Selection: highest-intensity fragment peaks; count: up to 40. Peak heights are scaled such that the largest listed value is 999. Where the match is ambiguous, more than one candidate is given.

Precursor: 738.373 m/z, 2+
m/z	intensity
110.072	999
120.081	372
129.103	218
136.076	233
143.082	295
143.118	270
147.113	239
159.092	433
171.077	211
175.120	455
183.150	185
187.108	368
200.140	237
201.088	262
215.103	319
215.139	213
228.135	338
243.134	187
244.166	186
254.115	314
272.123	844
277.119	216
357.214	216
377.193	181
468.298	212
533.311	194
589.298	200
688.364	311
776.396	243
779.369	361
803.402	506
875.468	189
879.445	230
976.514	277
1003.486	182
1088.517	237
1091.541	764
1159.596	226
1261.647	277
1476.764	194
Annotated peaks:
147.113,y1 +K
533.311,y4 +SWI
776.396,y6 +QD
875.468,y7 +V
976.514,y8 +T
1091.541,y9 +D
1261.647,y11 +GI
215.103,b2 +(+26.02)-TS
272.123,b3 +G
129.103,y1-18
254.115,b3-18
187.108,a2
159.092,immonium W
Matches:
* (+26.02)-TSGIDTVQDSWIK | 0.65
Observed mass: 1474.731 Da

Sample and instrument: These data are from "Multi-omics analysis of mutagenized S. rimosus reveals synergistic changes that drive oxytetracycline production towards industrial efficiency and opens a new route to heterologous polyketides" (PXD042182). The sample was obtained from Streptomyces rimosus subsp. rimosus. Experimental condition: material: cells. Protein digestion was performed with trypsin. Source instrument: Q Exactive HF. Processing: isotope clusters collapsed and converted to charge 1; other peaks left as measured.